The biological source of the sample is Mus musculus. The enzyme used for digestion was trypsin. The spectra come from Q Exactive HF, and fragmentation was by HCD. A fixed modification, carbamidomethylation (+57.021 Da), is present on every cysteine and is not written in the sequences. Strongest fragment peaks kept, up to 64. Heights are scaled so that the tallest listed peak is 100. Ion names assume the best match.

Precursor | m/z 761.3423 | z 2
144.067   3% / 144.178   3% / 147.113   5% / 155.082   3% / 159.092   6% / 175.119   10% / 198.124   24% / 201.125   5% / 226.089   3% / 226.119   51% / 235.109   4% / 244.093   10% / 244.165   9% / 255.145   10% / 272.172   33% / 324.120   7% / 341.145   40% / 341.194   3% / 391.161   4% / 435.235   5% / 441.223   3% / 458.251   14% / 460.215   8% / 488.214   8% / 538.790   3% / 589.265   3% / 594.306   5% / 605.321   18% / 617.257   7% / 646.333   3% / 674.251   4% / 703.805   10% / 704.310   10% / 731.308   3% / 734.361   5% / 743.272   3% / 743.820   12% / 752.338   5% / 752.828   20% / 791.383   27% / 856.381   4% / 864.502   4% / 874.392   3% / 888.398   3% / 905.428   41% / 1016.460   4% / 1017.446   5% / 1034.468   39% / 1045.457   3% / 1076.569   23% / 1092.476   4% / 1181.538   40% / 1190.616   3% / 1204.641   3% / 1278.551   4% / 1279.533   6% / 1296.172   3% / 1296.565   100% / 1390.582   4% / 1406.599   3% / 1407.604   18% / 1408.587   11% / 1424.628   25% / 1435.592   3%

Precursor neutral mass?
From (m/z − 1.00728) × 2 we get 1520.670 Da.

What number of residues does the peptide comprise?
12 residues.

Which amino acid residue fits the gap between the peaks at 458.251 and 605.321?
The gap amounts to 147.070; the matching residue is phenylalanine (F) at residue mass 147.068.

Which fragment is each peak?
y1 +R = 175.119, y2 +P = 272.172, y3 +W = 458.251, y4 +F = 605.321, y5 +E = 734.361, y6 +G = 791.383, y7 +N = 905.428, y8 +E = 1034.468, y9 +F = 1181.538, y10 +D = 1296.565, y11 +Q = 1424.628, b2 +PQ = 226.119, b3 +D = 341.145, b4 +F = 488.214, b5 +E = 617.257, y2-NH3 = 255.145, y3-NH3 = 441.223, y7-NH3 = 888.398, y8-H2O = 1016.460, y8-NH3 = 1017.446, y10-H2O = 1278.551, y10-NH3 = 1279.533, y11-NH3 = 1407.604, y11-H2O++ = 703.805, b3-NH3 = 324.120, a2 = 198.124, a5 = 589.265, precursor-H2O++ = 752.338, precursor-NH3++ = 752.828, QD internal = 244.093, QDF internal = 391.161, W immonium = 159.092, y11-H2O++ M+1 = 704.310

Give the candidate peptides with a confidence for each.
PQDFENGEFWPR
Probability correct: 0.99